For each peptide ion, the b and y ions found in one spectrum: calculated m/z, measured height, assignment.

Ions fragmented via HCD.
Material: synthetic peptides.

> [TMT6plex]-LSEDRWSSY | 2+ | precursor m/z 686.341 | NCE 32
182.081 24 y1
269.113 26 y2
343.254 35 b1
356.145 5 y3
415.732 55 b5^2
430.286 14 b2
508.772 8 b6^2
552.288 21 b7^2
559.329 40 b3
595.804 35 b8^2
674.356 100 b4
698.326 97 y5
830.457 8 b5
942.395 12 y7
1029.427 85 y8

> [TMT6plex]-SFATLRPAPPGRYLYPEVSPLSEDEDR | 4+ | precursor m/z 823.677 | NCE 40
175.119 100 y1
290.146 46 y2
317.202 13 b1
419.188 62 y3
453.274 50 b6^2
464.271 15 b2
480.717 5 y8^2
494.291 13 b12^3
501.800 2 b7^2
524.233 3 y9^2
534.215 19 y4
535.308 32 b3
537.319 24 b8^2
548.646 4 b13^3
585.845 3 b9^2
586.340 10 b14^3
634.372 1 b10^2
636.355 45 b4
640.695 12 b15^3
662.882 9 b11^2
663.258 7 y5
673.046 3 b16^3
716.060 32 b17^3
740.933 2 b12^2
749.083 7 b18^3
749.440 25 b5
750.290 27 y6
778.093 19 b19^3
810.444 5 b20^3
848.139 6 b21^3
863.374 15 y7
877.150 4 b22^3
879.007 2 b14^2
905.541 4 b6
920.164 2 b23^3
958.506 17 b24^3
960.427 44 y8
992.501 4 y26^3
1001.520 5 b25^3
1039.863 10 b26^3
1047.459 33 y9
1061.508 7 y18^2
1073.586 15 b17^2
1110.034 21 y19^2
1123.120 2 b18^2
1145.553 7 y20^2
1146.527 26 y10
1166.636 6 b19^2
1194.079 50 y21^2
1275.570 7 y11
1372.623 40 y12
1535.686 6 y13
1648.770 3 y14
1811.833 2 y15

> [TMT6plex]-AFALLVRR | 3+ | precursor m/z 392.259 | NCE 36
175.119 76 y1
215.648 4 y3^2
272.190 6 y4^2
301.207 35 b1
328.732 5 y5^2
331.220 5 y2
364.250 6 y6^2
430.288 11 y3
437.785 18 y7^2
448.276 75 b2
500.829 4 b7^2
519.313 100 b3
543.373 11 y4
632.397 39 b4
656.457 5 y5
727.494 5 y6
745.481 9 b5
844.549 3 b6
874.562 2 y7

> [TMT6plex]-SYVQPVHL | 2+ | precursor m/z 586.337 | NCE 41
269.161 49 y2
317.202 17 b1
368.229 1 y3
465.282 2 y4
480.266 70 b2
579.334 82 b3
707.393 100 b4
804.445 7 b5
903.514 6 b6

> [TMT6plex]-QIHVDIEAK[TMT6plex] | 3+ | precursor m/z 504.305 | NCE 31
304.690 56 b3^2
345.223 1 y4^2
354.224 11 b4^2
358.229 6 b1
376.276 15 y1
411.737 100 b5^2
447.313 33 y2
468.279 11 b6^2
471.313 24 b2
520.801 2 y7^2
532.801 14 b7^2
568.319 3 b8^2
576.355 35 y3
608.372 23 b3
689.440 18 y4
804.466 34 y5
822.467 6 b5
903.535 6 y6

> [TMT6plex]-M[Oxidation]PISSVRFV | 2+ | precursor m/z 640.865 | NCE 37
265.155 23 y2
377.206 53 b1
421.256 7 y3
452.766 2 y8^2
474.258 1 b2
508.792 13 b7^2
520.324 8 y4
582.326 3 b8^2
587.342 10 b3
607.356 11 y5
674.374 5 b4
694.388 15 y6
761.406 9 b5
807.472 7 y7
860.475 3 b6
904.525 100 y8

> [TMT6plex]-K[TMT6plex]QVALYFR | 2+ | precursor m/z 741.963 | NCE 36
175.119 100 y1
322.187 11 y2
443.300 55 b4^2
485.251 10 y3
499.842 89 b5^2
581.373 59 b6^2
587.428 24 b1
598.335 6 y4
654.908 37 b7^2
669.372 15 y5
715.487 13 b2
768.440 14 y6
814.555 16 b3
885.592 30 b4
896.499 18 y7
998.676 33 b5
1161.740 31 b6
1308.808 43 b7

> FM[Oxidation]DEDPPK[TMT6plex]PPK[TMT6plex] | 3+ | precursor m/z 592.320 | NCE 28
285.694 5 y3^2
295.111 12 b2
376.276 5 y1
410.138 6 b3
464.323 4 y4^2
473.328 4 y2
512.850 11 y5^2
539.181 4 b4
561.376 100 y6^2
570.381 22 y3
603.289 8 b8^2
618.889 6 y7^2
654.208 12 b5
683.411 3 y8^2
740.924 14 y9^2

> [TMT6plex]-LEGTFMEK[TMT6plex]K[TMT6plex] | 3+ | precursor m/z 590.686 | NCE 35
343.254 57 b1
367.270 57 y2^2
376.276 71 y1
431.792 29 y3^2
472.297 71 b2
497.312 29 y4^2
570.846 29 y5^2
621.370 14 y6^2
630.366 29 b4
649.881 100 y7^2
697.891 29 b8^2
714.402 100 y8^2
777.434 29 b5
1037.517 14 b7

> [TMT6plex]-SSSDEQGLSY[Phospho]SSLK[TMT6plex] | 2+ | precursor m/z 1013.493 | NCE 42
317.202 34 b1
376.276 82 y1
404.234 22 b2
489.360 23 y2
491.266 12 b3
576.392 22 y3
606.293 100 b4
663.424 22 y4
735.336 29 b5
863.394 21 b6
906.453 3 y5
920.416 28 b7
993.486 8 y6
1033.500 11 b8
1106.570 2 y7
1120.532 7 b9
1163.591 5 y8
1420.692 1 y10